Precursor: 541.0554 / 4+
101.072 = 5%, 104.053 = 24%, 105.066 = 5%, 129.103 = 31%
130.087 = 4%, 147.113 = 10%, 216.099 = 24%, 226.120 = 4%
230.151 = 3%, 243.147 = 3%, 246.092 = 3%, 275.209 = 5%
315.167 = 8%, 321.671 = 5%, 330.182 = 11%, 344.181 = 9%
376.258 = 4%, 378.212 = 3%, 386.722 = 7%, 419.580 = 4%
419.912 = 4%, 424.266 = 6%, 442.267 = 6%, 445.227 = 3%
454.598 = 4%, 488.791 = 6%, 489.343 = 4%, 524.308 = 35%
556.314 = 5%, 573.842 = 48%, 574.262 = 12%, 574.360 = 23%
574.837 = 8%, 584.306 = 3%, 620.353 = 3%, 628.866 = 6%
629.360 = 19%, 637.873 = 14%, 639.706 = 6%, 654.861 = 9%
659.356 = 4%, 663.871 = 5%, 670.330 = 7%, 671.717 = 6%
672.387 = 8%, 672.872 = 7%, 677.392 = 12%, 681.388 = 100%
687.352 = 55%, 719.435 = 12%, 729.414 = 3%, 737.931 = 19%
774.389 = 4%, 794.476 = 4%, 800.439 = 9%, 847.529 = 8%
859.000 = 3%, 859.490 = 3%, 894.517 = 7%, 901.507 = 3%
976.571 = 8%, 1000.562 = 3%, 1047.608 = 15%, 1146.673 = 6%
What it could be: {"MNKAELISQVAEKTELTKK": "99%"}
Elemental formula: C93H165N25O31S | Calculated mass: 2160.1824 Da | Precursor mass error: +4.7 ppm | Matched intensity: 82% | Cleavages seen: 17 of 18 | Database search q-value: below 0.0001 | From protein: DNA-binding protein HU-beta (SAMN02745219_01013, A0A1M6DV52) | Protein positions: 1-19 | Residues whose order the peaks leave open: T14-E15
Fragment assignments:
101.072 = 5% "immonium Q", 104.053 = 24% "immonium M", 105.066 = 5% "unassigned", 129.103 = 31% "y1-H2O"
130.087 = 4% "y1-NH3", 147.113 = 10% "y1", 216.099 = 24% "int(SQ)", 226.120 = 4% "unassigned"
230.151 = 3% "int(KT)", 243.147 = 3% "int(NK)", 246.092 = 3% "b2", 275.209 = 5% "y2"
315.167 = 8% "int(SQV)", 321.671 = 5% "unassigned", 330.182 = 11% "unassigned", 344.181 = 9% "b6++"
376.258 = 4% "y3", 378.212 = 3% "unassigned", 386.722 = 7% "unassigned", 419.580 = 4% "unassigned"
419.912 = 4% "unassigned", 424.266 = 6% "y7++", 442.267 = 6% "int(KAEL)", 445.227 = 3% "b4"
454.598 = 4% "y12+++", 488.791 = 6% "y8++", 489.343 = 4% "y4", 524.308 = 35% "y9++"
556.314 = 5% "unassigned", 573.842 = 48% "y10++", 574.262 = 12% "b5", 574.360 = 23% "unassigned"
574.837 = 8% "unassigned", 584.306 = 3% "unassigned", 620.353 = 3% "unassigned", 628.866 = 6% "y11-H2O++"
629.360 = 19% "y11-NH3++", 637.873 = 14% "y11++", 639.706 = 6% "unassigned", 654.861 = 9% "unassigned"
659.356 = 4% "a6", 663.871 = 5% "unassigned", 670.330 = 7% "b6-NH3", 671.717 = 6% "unassigned"
672.387 = 8% "y12-H2O++", 672.872 = 7% "y12-NH3++", 677.392 = 12% "y18+++", 681.388 = 100% "y12++"
687.352 = 55% "b6", 719.435 = 12% "y6", 729.414 = 3% "y13-NH3++", 737.931 = 19% "y13++"
774.389 = 4% "unassigned", 794.476 = 4% "y14++", 800.439 = 9% "b7", 847.529 = 8% "y7"
859.000 = 3% "y15++", 859.490 = 3% "unassigned", 894.517 = 7% "y16++", 901.507 = 3% "unassigned"
976.571 = 8% "y8", 1000.562 = 3% "unassigned", 1047.608 = 15% "y9", 1146.673 = 6% "y10"

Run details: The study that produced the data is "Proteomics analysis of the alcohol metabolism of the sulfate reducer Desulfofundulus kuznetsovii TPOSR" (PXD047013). Sample from Desulfofundulus sp. TPOSR. The sample: strain: TPOSR (DSM 110707); genome: GCF_011393055.1; material: cells; treatment: lactate (20 mM) as electron donor; time: mid-exponential phase. The proteins had been digested by trypsin. Tandem mass spectra were obtained on Orbitrap Exploris 480 by means of HCD fragmentation.